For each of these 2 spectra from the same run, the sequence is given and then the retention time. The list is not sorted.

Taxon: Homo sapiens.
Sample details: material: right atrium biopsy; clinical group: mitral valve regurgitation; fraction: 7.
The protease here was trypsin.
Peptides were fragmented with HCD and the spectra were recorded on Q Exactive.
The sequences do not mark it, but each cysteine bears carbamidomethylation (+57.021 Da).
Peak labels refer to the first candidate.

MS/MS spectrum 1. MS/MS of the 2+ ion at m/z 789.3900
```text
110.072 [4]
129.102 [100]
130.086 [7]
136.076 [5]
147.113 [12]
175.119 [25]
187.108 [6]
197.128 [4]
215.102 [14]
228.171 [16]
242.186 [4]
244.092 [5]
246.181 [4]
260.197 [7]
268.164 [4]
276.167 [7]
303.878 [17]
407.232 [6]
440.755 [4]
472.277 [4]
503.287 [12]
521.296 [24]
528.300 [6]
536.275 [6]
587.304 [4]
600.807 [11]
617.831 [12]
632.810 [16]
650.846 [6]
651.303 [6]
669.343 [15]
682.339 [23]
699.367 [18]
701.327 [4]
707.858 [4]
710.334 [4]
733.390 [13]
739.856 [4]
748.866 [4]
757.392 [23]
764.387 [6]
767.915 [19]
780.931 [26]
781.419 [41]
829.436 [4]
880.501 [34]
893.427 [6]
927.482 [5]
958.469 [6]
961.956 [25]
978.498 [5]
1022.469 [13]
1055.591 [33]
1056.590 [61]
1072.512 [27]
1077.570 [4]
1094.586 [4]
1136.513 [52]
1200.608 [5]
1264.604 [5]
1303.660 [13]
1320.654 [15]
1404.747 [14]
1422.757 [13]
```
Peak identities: y(1) +K = 147.11; y(2) +I = 260.20; y(3) +M(+15.99) = 407.23; y(4) +E = 536.28; y(5) +D = 651.30; y(6) +I = 764.39; y(7) +E = 893.43; y(8) +E = 1022.47; y(9) +N = 1136.51; y(10) +K = 1264.60; y(10)++ = 632.81; y(11)++ +V = 682.34; y(12)++ +N(+0.98) = 739.86; b(2) +VN(+0.98) = 215.10; b(8) = 927.48; y(1)-H2O = 129.10; y(1)-NH3 = 130.09; y(2)-H2O = 242.19; y(4)-CH4SO = 472.28; y(5)-CH4SO = 587.30; y(8)-CH4SO = 958.47; y(9)-CH4SO = 1072.51; y(10)-CH4SO = 1200.61; y(10)-CH4SO++ = 600.81; y(12)-CH4SO++ = 707.86; a(2) = 187.11; parent-CH4SO++ = 757.39
ID: VN(+0.98)VKNEEIDEM(+15.99)IK, probability 99%
Retention time: 25.5 min

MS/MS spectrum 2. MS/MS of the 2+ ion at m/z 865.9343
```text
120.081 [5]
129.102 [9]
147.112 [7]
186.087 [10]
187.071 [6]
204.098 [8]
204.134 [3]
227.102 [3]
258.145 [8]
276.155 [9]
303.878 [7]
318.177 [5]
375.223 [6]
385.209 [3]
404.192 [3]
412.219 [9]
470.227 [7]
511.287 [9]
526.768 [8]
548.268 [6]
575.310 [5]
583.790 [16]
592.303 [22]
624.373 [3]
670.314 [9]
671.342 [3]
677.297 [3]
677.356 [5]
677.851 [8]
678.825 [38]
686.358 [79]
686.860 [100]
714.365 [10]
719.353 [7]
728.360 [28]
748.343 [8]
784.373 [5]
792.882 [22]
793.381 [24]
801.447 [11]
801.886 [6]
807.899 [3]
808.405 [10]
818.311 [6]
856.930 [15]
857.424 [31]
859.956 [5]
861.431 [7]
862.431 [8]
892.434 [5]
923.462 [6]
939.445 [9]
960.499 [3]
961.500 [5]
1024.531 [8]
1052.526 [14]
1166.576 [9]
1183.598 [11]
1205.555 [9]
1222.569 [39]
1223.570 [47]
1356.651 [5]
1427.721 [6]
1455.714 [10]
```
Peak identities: y(1) +K = 147.11; y(2) +E = 276.16; y(3) +V = 375.22; y(7) = 923.46; b(5) = 671.34; b(6) +H = 808.41; b(7) +M = 939.45; b(7)++ = 470.23; b(8) +I = 1052.53; b(8)++ = 526.77; b(9) +N = 1166.58; b(9)++ = 583.79; b(10) +W(+3.99) = 1356.65; b(10)++ = 678.83; b(11) +V = 1455.71; b(11)++ = 728.36; b(12)++ +E = 792.88; y(1)-H2O = 129.10; y(2)-H2O = 258.15; y(4)-NH3 = 548.27; b(10)-NH3++ = 670.31; b(11)-H2O++ = 719.35; b(12)-NH3++ = 784.37; a(8) = 1024.53; a(11) = 1427.72; parent-H2O++ = 856.93; parent-NH3++ = 857.42; int. NW(+3.99)V = 404.19; b(12)++ 13C = 793.38
ID: RKEQEHMINW(+3.99)VEK, probability 85%
Retention time: 19.7 min